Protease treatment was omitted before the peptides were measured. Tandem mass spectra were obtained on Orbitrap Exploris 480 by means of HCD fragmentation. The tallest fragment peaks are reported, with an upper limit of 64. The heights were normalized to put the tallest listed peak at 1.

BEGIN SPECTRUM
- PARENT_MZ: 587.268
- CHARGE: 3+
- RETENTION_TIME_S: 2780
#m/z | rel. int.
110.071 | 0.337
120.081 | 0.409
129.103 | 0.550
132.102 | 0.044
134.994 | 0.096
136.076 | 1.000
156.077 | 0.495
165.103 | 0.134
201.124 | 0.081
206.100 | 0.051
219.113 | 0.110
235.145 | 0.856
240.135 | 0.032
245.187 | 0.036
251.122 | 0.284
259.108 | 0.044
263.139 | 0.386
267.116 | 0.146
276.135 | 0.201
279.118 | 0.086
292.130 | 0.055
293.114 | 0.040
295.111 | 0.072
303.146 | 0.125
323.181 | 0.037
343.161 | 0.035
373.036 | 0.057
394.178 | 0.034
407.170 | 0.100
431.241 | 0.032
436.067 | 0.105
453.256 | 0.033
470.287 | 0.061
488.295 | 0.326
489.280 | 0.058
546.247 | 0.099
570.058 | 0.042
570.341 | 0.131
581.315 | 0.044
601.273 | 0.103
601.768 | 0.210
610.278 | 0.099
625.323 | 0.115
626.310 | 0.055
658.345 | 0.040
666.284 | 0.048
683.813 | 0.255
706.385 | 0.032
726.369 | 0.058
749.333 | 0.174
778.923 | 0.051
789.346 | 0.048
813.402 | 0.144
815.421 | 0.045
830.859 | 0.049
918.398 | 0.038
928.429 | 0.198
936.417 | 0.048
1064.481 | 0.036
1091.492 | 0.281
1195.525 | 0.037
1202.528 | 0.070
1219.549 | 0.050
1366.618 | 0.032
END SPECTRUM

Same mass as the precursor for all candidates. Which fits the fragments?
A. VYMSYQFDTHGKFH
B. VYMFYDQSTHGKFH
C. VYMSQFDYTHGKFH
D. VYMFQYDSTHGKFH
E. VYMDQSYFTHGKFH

Select D (VYMFQYDSTHGKFH). In terms of matched b and y ions, the counts are 11 for A, 14 for B, 11 for C, 17 for D and 12 for E.

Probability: 99%
Peak annotations:
110.071	immonium H
120.081	immonium F
136.076	immonium Y
156.077	y1
235.145	a2
251.122	internal-MF-CO
263.139	b2
267.116	internal-YM-CO
276.135	internal-FQ
279.118	internal-MF
292.130	internal-QY
295.111	internal-YM
303.146	y2
323.181	internal-HGK
394.178	b3
431.241	y3
546.247	y9(2+)
601.273	y10-H2O(2+)
601.768	y10-NH3(2+)
610.278	y10(2+)
625.323	y5
683.813	y11(2+)
726.369	y6
749.333	y12(2+)
813.402	y7
830.859	y13(2+)
928.429	y8
1091.492	y9
1202.528	y10-NH3
1219.549	y10
1366.618	y11